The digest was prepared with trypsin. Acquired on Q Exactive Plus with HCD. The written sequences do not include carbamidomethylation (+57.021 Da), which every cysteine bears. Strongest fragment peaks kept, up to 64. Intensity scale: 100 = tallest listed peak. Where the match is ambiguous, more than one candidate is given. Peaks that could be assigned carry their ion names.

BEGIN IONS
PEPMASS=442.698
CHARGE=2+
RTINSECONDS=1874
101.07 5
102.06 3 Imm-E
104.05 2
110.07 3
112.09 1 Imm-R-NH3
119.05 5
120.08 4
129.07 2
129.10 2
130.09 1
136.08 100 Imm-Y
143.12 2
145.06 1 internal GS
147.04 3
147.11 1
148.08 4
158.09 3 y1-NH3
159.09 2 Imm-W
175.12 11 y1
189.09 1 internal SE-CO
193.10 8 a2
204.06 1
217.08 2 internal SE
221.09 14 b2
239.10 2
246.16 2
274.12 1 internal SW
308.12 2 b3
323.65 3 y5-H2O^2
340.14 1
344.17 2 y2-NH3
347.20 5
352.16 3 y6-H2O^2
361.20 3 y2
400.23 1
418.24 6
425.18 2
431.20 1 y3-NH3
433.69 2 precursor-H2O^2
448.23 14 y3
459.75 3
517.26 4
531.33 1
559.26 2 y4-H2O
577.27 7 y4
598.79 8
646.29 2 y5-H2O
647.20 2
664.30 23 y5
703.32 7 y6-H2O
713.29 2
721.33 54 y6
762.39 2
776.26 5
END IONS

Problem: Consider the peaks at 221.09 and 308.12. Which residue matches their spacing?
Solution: Observed difference: 87.03. Matching residue: serine (S). Residue mass: 87.03.

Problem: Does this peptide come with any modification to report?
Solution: No reportable modification.

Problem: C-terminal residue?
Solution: R = arginine.

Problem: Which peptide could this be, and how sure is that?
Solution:
1. YGSESWR | high, 99%